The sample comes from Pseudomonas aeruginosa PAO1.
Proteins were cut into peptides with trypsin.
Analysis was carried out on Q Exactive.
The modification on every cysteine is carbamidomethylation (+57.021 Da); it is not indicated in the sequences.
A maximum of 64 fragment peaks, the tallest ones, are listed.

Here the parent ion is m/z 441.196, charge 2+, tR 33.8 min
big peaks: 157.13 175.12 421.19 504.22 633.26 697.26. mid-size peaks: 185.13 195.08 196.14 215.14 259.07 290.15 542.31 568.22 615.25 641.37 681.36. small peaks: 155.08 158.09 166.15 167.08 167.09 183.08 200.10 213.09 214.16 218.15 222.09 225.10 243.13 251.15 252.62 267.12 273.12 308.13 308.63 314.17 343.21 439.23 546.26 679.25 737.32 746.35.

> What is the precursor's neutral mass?
Take the m/z, subtract 1.00728, multiply what remains by 2, and you get 880.377 Da.

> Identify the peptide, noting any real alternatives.
ALEM[Oxidation]MDR (confidence 98%)

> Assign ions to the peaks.
157.13 a2; 158.09 y1-NH3; 175.12 y1; 185.13 b2; 215.14 LE-CO internal; 243.13 LE internal; 273.12 y2-NH3; 290.15 y2; 314.17 b3; 421.19 y3; 504.22 y4-CH4SO; 568.22 y4; 633.26 y5-CH4SO; 679.25 y5-H2O; 697.26 y5; 746.35 y6-CH4SO

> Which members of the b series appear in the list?
b2 and b3.